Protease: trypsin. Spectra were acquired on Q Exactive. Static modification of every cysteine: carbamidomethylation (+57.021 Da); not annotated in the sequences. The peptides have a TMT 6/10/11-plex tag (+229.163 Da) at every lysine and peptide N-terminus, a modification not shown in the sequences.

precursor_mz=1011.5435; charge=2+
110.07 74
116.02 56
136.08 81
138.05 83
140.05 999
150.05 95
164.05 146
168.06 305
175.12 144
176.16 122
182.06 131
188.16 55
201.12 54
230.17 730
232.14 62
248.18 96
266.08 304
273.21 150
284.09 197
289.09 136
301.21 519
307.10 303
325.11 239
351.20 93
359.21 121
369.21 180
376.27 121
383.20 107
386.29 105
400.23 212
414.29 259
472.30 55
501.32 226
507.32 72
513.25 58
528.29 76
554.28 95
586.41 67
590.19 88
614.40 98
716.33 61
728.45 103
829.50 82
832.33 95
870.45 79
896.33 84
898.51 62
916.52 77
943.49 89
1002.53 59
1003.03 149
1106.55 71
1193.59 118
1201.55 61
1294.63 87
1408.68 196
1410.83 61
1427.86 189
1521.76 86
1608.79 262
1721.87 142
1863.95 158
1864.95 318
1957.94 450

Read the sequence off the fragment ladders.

A neutral mass of 2021.072 Da follows from the precursor at m/z 1011.5435 with charge 2+.

y ions in order from the C-terminus, measured from water plus a proton (19.018):
y1 175.12: +156.10 = R
y2 232.14: +57.02 = G
y4 400.23: +168.09 = a gap consistent with A + P
y5 528.29: +128.06 = Q
y? 943.49: +415.20 = a gap of unknown composition
y? 1106.55: +163.06 = Y
y? 1193.59: +87.04 = S
y? 1294.63: +101.04 = T
y? 1408.68: +114.05 = N
y? 1521.76: +113.08 = L/I
y? 1608.79: +87.03 = S
y? 1721.87: +113.08 = L/I
Last y -> MH+ (whole peptide): 300.21 = A with the terminal +229.16

In the b series, reading runs from the N-terminus and begins at a proton (1.007):
b1 301.21: +300.20 = A with the terminal +229.16
b2 414.29: +113.08 = L/I
b3 501.32: +87.03 = S
b4 614.40: +113.08 = L/I
b5 728.45: +114.05 = N
b6 829.50: +101.05 = T
b7 916.52: +87.02 = S

Partial sequence: ALSLNTSY{415.20}Q{168.09}GR. Read L as L or I.

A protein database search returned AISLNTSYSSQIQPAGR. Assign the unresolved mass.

415.20 = SSQI (calculated 415.207)
168.09 = PA (calculated 168.090)
The whole peptide comes to 2021.074 Da, against 2021.072 measured.

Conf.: 99%
Fragment matches:
175.12: y1
232.14: y2
400.23: y4
528.29: y5
943.49: y9
1106.55: y10
1193.59: y11
1294.63: y12
1408.68: y13
1521.76: y14
1608.79: y15
1721.87: y16
301.21: b1
414.29: b2
501.32: b3
614.40: b4
728.45: b5
829.50: b6
916.52: b7
383.20: y4-NH3
898.51: b7-H2O
273.21: a1
386.29: a2
586.41: a4
1002.53: precursor-H2O^2
1003.03: precursor-NH3^2
136.08: Imm-Y
230.17: tag ion